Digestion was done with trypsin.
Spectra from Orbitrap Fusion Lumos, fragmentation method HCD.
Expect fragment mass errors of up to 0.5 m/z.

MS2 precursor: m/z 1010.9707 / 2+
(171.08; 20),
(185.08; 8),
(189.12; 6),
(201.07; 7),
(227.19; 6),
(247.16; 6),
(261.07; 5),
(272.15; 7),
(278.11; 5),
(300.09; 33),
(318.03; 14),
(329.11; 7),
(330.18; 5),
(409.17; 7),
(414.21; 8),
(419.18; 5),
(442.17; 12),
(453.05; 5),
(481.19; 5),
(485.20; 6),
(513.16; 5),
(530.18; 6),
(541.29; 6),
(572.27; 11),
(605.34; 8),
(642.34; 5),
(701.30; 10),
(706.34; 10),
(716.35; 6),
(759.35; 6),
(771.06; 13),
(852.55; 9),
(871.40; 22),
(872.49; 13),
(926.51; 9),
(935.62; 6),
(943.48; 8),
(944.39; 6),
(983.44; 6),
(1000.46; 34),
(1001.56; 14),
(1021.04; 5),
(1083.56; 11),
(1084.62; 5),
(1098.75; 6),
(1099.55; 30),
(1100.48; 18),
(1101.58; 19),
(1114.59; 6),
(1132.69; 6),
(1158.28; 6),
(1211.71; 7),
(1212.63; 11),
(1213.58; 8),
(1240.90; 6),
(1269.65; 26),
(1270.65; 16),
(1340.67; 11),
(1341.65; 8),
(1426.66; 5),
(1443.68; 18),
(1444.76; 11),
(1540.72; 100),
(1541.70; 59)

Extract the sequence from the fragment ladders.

The precursor is at m/z 1010.9707, its charge is 2+, and its neutral mass is 2019.927 Da.

y series, read from the C-terminus, starting from water plus a proton (19.018):
y(n) 409.17: +390.15 = residues left unassigned
y(n) 572.27: +163.10 = Y
y(n) 701.30: +129.03 = E
y(n) 871.40: +170.10 = tentatively A + V, or G + L/I, order unknown
y(n) 1000.46: +129.06 = E
y(n) 1099.55: +99.09 = V
y(n) 1212.63: +113.08 = L/I
y(n) 1269.65: +57.02 = G
y(n) 1340.67: +71.02 = A
y(n) 1443.68: +103.01 = C
y(n) 1540.72: +97.04 = P
Subtracting the last y ion from MH+: 480.21 = residues left unassigned

b series, N-terminal end first, starting from the mass of a proton (1.007):
b2 189.12: +188.11 = tentatively G + M, or S + T, order unknown
b3 318.03: +128.91 = E
b4 481.19: +163.16 = Y

Partial sequence: {188.11}EYPCAGLVE{170.10}EY{390.15}. Each L may be isoleucine.

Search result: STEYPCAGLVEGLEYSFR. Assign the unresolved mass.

188.11: ST, 188.080 by calculation
170.10: GL, 170.106 by calculation
390.15: SFR, 390.202 by calculation
The peptide's calculated mass is 2019.925 Da.

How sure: almost certain, 99%
What each peak is:
- 171.08: b2-H2O
- 189.12: b2
- 300.09: b3-H2O
- 318.03: b3
- 409.17: y3
- 481.19: b4
- 541.29: y9-H2O++
- 572.27: y4
- 701.30: y5
- 771.06: y14++
- 852.55: y15++
- 871.40: y7
- 872.49: y7 13C
- 983.44: y8-NH3
- 1000.46: y8
- 1001.56: y8 13C
- 1099.55: y9
- 1100.48: y9 13C
- 1212.63: y10
- 1213.58: y10 13C
- 1269.65: y11
- 1270.65: y11 13C
- 1340.67: y12
- 1341.65: y12 13C
- 1426.66: y13-NH3
- 1443.68: y13
- 1444.76: y13 13C
- 1540.72: y14
- 1541.70: y14 13C